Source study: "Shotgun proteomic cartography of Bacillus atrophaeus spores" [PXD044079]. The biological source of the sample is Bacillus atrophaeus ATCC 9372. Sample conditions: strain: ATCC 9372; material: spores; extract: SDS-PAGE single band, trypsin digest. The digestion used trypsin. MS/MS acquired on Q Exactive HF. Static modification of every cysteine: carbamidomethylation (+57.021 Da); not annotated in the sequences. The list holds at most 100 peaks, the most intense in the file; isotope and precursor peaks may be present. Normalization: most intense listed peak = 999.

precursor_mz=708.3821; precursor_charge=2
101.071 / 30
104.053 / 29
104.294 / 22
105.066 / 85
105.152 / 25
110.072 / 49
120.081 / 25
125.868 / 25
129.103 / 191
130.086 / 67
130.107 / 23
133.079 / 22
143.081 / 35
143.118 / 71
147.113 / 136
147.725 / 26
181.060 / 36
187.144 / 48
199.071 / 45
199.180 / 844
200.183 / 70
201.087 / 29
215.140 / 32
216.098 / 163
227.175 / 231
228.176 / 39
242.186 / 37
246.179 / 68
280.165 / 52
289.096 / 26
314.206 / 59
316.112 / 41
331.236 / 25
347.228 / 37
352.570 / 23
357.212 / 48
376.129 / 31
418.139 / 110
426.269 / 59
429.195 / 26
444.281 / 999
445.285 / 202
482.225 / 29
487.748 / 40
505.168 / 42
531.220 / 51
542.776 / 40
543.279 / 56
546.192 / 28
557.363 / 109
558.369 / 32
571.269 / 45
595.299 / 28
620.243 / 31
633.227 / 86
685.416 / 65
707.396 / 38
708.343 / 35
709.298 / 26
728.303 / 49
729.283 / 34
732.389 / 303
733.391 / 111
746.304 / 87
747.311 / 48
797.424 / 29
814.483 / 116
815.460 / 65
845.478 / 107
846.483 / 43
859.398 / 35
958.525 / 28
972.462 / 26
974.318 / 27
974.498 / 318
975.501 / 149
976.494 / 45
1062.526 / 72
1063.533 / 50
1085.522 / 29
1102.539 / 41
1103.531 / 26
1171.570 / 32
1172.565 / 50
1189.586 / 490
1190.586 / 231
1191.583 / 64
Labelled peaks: 147.113 y1+ +K, 246.179 y2+ +V, 347.228 y3+ +T, 444.281 y4+ +P, 557.363 y5+ +I, 685.416 y6+ +Q, 974.498 y8+ +CE, 487.748 y8++, 1102.539 y9+ +Q, 1189.586 y10+ +S, 595.299 y10++, 227.175 b2+ +II, 314.206 b3+ +S, 859.398 b7+, 129.103 y1-H2O+, 130.086 y1-NH3+, 426.269 y4-H2O+, 1085.522 y9-NH3+, 542.776 y9-H2O++, 1171.570 y10-H2O+, 1172.565 y10-NH3+, 199.180 a2+, 216.098 SQ internal, 289.096 QC internal, 376.129 SQC internal, 418.139 QCE internal, 505.168 SQCE internal, 531.220 CEQI internal, 101.071 Q immonium, 130.107 y1-H2O+ 13C, 200.183 a2+ 13C, 228.176 b2+ 13C, 445.285 y4+ 13C, 558.369 y5+ 13C, 975.501 y8+ 13C, 1190.586 y10+ 13C, 1191.583 y10+ 13C2
Proposed peptides: {"IISQCEQIPTVK": "high, 99%"}
Modified residues: only the fixed ones | Chemical formula: C61H106N16O20S | Mass error: +0.5 ppm | Bonds covered: 9 of 11 | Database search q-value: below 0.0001 | Observed mass: 1414.750 Da | Order not shown by the fragments: C5-E6